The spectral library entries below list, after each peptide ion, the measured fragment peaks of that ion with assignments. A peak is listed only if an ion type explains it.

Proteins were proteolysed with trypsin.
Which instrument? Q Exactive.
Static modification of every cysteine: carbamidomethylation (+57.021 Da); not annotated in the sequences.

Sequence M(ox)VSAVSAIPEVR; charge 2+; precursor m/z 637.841
175.118 31 y1
219.115 100 a2
247.110 53 b2
274.185 25 y2
334.141 16 b3
387.168 15 b4-H2O
405.177 15 b4
500.280 59 y4
613.364 9 y5
684.399 27 y6
771.432 94 y7
870.498 42 y8
941.536 35 y9
1028.566 88 y10
Match probability: 99%

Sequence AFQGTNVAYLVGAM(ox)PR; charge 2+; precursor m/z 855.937
191.117 21 a2
219.112 10 b2
272.170 15 y2
419.205 8 y3
483.265 24 y5-CH4SO
547.262 88 y5
582.335 9 y6-CH4SO
646.330 41 y6
695.418 10 y7-CH4SO
718.348 4 b7
759.415 43 y7
858.479 34 y8-CH4SO
922.476 65 y8
929.514 65 y9-CH4SO
993.513 100 y9
1028.586 4 y10-CH4SO
1092.585 11 y10
1142.627 13 y11-CH4SO
1206.630 19 y11
1364.692 35 y13
Match probability: 99%

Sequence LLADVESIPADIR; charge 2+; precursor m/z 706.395
175.118 28 y1
185.128 3 LA internal
199.179 67 a2
201.122 11 SI internal
227.174 61 b2
229.117 4 VE internal
286.139 7 ADV internal
288.201 100 y2
298.210 3 b3
300.154 8 LAD internal
399.222 8 LADV internal
413.237 15 b4
571.316 95 y5
684.401 9 y6
771.432 58 y7
900.473 79 y8
999.543 21 y9
1114.567 18 y10
1185.606 56 y11
Match probability: 99%

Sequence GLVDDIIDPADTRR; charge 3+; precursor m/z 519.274
143.117 26 a2
171.112 12 b2
175.118 2 y1
216.636 2 y3 2+
330.127 5 VDD internal
344.142 4 DDI internal
358.193 100 y6 2+
432.266 5 y3
472.249 7 y8 2+
528.790 13 y9 2+
586.304 16 y10 2+
643.817 25 y11 2+
693.351 15 y12 2+
698.352 1 y6-NH3
715.380 9 y6
Match probability: 99%